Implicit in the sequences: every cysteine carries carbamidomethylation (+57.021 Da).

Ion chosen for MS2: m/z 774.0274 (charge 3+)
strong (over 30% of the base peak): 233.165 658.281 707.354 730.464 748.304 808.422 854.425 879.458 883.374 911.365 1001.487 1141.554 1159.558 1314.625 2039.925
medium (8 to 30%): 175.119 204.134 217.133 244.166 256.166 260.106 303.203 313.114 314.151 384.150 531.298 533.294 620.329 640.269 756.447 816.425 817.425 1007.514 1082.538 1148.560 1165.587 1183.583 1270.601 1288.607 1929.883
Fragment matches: 911.365 b7, 879.458 y8, 748.304 b6, 883.374 a7, 808.422 y7, 204.134 y2, 1165.587 y11, 1148.560 y11-NH3, 1007.514 y9, 303.203 y3
Candidate: YDHANFYPFSAQANYDIVGK (strong, 90%)
Modifications: none; Molecular formula: C108H146N26O32; Mass error: +0.3 ppm; Matched intensity: 27%; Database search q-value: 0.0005; Protein match: Histone deacetylase domain-containing protein (NEMVEDRAFT_v1g11424, A7SSG8); Protein positions: 208-227; Order not fixed by the main ion series: Y1-F6, P8-F9, S10-A11, N14-I17, G19-K20

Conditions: The sample under study is from Nematostella vectensis. Proteins were proteolysed with trypsin. Measurements were performed with Q Exactive as the instrument. Where isotope peaks gave a fragment's charge, it was converted to its singly charged m/z.